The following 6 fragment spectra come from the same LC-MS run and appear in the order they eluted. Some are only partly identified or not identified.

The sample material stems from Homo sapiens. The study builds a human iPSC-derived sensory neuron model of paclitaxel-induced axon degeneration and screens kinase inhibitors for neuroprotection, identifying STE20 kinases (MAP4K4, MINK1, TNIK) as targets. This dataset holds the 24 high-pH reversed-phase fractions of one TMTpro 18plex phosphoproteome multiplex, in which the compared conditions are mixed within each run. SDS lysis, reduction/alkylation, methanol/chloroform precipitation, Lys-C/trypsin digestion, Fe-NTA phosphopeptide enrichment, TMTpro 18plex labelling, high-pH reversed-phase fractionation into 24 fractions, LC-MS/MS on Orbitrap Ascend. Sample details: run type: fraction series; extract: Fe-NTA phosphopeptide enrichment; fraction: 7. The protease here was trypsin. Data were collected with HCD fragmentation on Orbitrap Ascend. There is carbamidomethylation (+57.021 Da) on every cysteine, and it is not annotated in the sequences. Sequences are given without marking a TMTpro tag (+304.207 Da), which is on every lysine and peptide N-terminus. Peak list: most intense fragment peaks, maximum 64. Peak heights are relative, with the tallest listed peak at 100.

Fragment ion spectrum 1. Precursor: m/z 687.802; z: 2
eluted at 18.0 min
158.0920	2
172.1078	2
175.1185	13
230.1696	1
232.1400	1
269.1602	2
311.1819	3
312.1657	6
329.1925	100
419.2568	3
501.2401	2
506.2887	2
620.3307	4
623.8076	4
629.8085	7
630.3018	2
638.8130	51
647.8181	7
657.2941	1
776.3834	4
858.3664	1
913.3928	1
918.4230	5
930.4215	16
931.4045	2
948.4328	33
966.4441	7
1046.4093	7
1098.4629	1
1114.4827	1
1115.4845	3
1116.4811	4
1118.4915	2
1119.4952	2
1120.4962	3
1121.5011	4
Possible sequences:
  NSNS[Phospho]SGDPGR 0.50
  NSNSS[Phospho]GDPGR 0.50
The fragments leave the site open.
Fragment annotation for the leading candidate:
y1 175.1185
y2 232.1400
y3 329.1925
y5 501.2401
b1 419.2568
b2 506.2887
b3 620.3307
b7 1046.4093
y1-NH3 158.0920
y3-H2O 311.1819
y3-NH3 312.1657
y7-H3PO4 657.2941
y9-H3PO4 858.3664
b5-H3PO4 776.3834
b7-H3PO4 948.4328
parent-H3PO4++ 638.8130

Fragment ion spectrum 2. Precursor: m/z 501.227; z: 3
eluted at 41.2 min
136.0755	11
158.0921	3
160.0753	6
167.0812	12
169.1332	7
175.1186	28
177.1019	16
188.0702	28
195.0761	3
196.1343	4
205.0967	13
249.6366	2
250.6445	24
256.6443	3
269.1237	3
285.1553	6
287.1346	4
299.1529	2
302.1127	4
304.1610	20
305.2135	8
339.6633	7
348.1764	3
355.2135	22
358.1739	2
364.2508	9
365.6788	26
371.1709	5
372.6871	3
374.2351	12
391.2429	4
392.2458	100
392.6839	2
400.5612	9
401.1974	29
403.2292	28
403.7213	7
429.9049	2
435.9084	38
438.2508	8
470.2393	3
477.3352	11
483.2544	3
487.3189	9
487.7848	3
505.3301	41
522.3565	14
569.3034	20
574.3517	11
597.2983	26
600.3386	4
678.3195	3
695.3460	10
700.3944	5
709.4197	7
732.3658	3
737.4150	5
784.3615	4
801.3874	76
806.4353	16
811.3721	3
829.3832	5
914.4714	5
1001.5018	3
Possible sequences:
  SLS[Phospho]YS[Phospho]PVER 0.99
Fragment annotation:
y1 175.1186
y2 304.1610
y3 403.2292
y4++ 250.6445
b1 392.2458
b2 505.3301
y1-NH3 158.0921
y2-NH3 287.1346
y4-NH3 483.2544
y5-H3PO4 569.3034
y5-H3PO4++ 285.1553
y6-H3PO4 732.3658
b2-H2O 487.3189
b3-H3PO4 574.3517
b4-H3PO4 737.4150
a1 364.2508
a2 477.3352
imm. Y 136.0755
whole tag 305.2135

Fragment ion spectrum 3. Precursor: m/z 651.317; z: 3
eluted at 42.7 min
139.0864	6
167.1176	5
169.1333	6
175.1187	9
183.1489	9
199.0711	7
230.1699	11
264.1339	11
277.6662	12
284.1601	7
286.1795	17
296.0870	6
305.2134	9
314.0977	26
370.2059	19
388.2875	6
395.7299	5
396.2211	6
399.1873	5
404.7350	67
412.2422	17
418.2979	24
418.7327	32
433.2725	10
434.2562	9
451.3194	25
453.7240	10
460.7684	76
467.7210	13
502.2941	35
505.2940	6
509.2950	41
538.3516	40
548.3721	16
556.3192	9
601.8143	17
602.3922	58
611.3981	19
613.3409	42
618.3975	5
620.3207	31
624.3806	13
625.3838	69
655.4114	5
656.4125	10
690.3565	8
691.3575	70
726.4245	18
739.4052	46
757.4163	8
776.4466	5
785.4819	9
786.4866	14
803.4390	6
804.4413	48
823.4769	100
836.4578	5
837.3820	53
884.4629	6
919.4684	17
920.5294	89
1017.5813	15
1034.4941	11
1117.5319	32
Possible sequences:
  QS[Phospho]PAS[Phospho]PPPLGGGAPVR 0.99
Fragment annotation:
y1 175.1187
y6 556.3192
y7 613.3409
y8 726.4245
y9 823.4769
y9++ 412.2422
y10 920.5294
y10++ 460.7684
y11 1017.5813
y11++ 509.2950
b1 433.2725
b2-H3PO4 502.2941
b5-H3PO4 837.3820
whole tag 305.2134

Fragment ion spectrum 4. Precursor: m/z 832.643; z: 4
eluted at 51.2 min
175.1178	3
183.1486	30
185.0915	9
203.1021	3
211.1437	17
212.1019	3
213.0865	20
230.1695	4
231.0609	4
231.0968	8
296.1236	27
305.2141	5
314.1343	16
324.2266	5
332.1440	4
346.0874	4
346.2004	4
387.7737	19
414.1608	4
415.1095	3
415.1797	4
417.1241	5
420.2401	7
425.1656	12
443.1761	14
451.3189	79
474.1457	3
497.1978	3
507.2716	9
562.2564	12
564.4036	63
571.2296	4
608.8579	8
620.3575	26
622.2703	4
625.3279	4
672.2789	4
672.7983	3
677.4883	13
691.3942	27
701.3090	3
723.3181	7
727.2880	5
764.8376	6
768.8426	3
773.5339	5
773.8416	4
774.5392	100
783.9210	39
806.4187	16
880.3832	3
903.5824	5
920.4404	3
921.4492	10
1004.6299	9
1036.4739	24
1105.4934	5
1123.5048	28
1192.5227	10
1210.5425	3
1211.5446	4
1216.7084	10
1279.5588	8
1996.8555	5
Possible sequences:
  DSLADDDSSS[Phospho]TTTETSNPDTEPLLK 0.35
  DSLADDDSSSTTTETS[Phospho]NPDTEPLLK 0.15
  DSLADDDSSSTT[Phospho]TETSNPDTEPLLK 0.10
  DSLADDDSSST[Phospho]TTETSNPDTEPLLK 0.10
The fragments leave the site open.
Fragment annotation for the leading candidate:
y1 451.3189
y2 564.4036
y3 677.4883
y4 774.5392
y4++ 387.7737
y5 903.5824
y6 1004.6299
y8 1216.7084
y8++ 608.8579
b1 420.2401
b2 507.2716
b3 620.3575
b4 691.3942
b5 806.4187
b6 921.4492
b7 1036.4739
b8 1123.5048
b9 1210.5425
b8-H2O 1105.4934
b9-H2O 1192.5227
b10-H3PO4 1279.5588
int PL-CO 183.1486
int PD-CO 185.0915
int TT 203.1021
int PL 211.1437
int NP 212.1019
int PD 213.0865
int DD 231.0609
int TE 231.0968
int PDT-H2O 296.1236
int PDT 314.1343
int PLL 324.2266
int TTE 332.1440
int DDD 346.0874
int SNPD 414.1608
int LADD 415.1797
int ADDD 417.1241
int PDTE 443.1761
whole tag 305.2141
b9 isotope 1211.5446

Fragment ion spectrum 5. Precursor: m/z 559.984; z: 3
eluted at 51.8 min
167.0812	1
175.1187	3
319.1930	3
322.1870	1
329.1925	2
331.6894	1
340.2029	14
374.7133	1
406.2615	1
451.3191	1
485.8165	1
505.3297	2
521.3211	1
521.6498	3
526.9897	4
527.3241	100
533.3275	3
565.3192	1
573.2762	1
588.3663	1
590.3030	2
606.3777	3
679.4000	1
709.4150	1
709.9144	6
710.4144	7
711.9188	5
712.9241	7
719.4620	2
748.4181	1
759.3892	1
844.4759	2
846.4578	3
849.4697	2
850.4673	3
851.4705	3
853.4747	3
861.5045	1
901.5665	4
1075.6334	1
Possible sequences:
  TVTLLS[Phospho]PPRPGR 0.99
Fragment annotation:
y1 175.1187
y3 329.1925
y6 679.4000
y6++ 340.2029
b1 406.2615
b2 505.3297
b3 606.3777
b4 719.4620
y5-NH3 565.3192
y6-NH3++ 331.6894
y7-H3PO4 748.4181
y7-H3PO4++ 374.7133
y8-H3PO4 861.5045
y10-H3PO4 1075.6334
b3-H2O 588.3663
b6-H3PO4 901.5665
parent-H3PO4+++ 527.3241

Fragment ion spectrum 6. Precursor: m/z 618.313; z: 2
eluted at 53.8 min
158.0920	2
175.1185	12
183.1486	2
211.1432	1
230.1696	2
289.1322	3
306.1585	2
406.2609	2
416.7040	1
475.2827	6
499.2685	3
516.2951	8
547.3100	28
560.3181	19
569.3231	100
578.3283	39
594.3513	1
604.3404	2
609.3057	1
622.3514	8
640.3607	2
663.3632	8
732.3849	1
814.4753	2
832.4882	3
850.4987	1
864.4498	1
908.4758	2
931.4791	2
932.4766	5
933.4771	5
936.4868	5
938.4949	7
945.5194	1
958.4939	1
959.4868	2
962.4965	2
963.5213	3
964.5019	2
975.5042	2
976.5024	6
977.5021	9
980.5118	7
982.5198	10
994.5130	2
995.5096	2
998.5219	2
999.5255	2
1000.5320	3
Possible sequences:
  TS[Phospho]FPLMR 0.98
Fragment annotation:
y1 175.1185
y2 306.1585
y4 516.2951
y5 663.3632
b1 406.2609
y1-NH3 158.0920
y2-NH3 289.1322
y4-NH3 499.2685
y6-H3PO4 732.3849
b2-H3PO4 475.2827
b3-H3PO4 622.3514
b5-H3PO4 832.4882
b6-H3PO4 963.5213
parent-H3PO4++ 569.3231
parent-H2O++ 609.3057
int PL-CO 183.1486
int PL 211.1432